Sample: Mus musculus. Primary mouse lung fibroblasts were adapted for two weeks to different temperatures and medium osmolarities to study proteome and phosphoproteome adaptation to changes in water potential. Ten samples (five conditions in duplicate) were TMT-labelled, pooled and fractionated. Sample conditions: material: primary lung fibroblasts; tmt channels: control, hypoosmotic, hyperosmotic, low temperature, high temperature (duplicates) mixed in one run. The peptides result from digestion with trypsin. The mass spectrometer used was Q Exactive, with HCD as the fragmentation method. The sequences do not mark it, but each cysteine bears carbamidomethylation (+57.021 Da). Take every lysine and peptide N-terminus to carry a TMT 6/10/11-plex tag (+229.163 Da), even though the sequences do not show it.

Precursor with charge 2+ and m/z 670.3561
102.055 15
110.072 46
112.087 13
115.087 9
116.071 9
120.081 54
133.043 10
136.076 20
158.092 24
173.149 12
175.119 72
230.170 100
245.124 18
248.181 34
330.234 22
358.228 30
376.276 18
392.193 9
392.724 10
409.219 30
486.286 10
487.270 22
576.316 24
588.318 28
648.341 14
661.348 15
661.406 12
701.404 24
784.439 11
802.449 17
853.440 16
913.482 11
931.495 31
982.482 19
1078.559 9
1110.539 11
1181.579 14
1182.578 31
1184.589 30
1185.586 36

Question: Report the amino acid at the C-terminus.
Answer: Arginine (R).

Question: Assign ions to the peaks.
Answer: y1 175.119 | y3 409.219 | y7 853.440 | y8 982.482 | b1 358.228 | b2 487.270 | b3 588.318 | b4 701.404 | b5 802.449 | b6 931.495 | b7 1078.559 | y1-NH3 158.092 | y2-NH3 245.124 | y3-NH3 392.193 | b5-H2O 784.439 | b6-H2O 913.482 | a1 330.234 | precursor-H2O(2+) 661.348 | Imm-E 102.055 | Imm-R-NH3 112.087 | Imm-F 120.081 | cleaved tag 230.170

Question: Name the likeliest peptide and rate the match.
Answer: QETLTEFSR (high, 99%)

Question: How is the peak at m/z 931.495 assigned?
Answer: m/z 931.495 corresponds to b6, i.e. the first 6 residues (QETLTE), charge 1+.

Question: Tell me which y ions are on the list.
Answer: y1, y3, y7 and y8.

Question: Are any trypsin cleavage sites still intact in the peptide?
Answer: Count: 0.